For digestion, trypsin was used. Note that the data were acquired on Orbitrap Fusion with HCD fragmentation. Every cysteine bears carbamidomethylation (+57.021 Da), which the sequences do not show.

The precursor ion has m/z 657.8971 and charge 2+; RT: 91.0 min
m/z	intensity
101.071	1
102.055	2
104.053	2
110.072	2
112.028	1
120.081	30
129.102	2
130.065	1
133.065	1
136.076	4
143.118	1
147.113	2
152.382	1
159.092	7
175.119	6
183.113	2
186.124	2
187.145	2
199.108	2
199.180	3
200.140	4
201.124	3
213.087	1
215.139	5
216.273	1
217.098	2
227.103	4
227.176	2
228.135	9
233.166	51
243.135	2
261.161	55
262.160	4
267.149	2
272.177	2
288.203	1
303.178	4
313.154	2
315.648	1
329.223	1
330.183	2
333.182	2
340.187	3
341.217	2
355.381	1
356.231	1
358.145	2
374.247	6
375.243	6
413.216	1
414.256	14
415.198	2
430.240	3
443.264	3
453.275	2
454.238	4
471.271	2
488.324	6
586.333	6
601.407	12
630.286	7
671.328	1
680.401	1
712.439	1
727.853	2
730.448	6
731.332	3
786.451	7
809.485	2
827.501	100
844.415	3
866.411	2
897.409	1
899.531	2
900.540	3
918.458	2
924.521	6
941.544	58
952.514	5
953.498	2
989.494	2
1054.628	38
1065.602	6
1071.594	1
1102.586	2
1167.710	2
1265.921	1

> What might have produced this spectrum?
FLINPELIISR
Reliability: near certain

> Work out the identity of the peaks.
m/z 827.50: y7
m/z 941.54: y8
m/z 261.16: b2
m/z 233.17: a2
m/z 1054.63: y9
m/z 120.08: imm(F)
m/z 414.26: y7++
m/z 601.41: y5
m/z 228.14: int. IN
m/z 488.32: y4
m/z 730.45: y6
m/z 175.12: y1
m/z 924.52: y8-NH3
m/z 374.25: b3
m/z 215.14: int. EL-CO
m/z 227.10: int. PE
m/z 200.14: int. IN-CO
m/z 340.19: int. PEL
m/z 201.12: int. IS
m/z 199.18: int. LI-CO
m/z 183.11: int. IS-H2O
m/z 471.27: y8++
m/z 199.11: int. PE-CO
m/z 102.06: imm(E)
m/z 227.18: int. LI
m/z 243.14: int. EL
m/z 809.49: y7-H2O
m/z 453.28: int. PELI
m/z 341.22: int. LIN
m/z 1167.71: y10
m/z 712.44: y6-H2O
m/z 356.23: b3-H2O
Further peaks fit a co-eluting peptide: DIWLSLGVPASR (2+, m/z 657.37): b3 415.20, y4 430.24, y6 586.33, y8 786.45, y9 899.53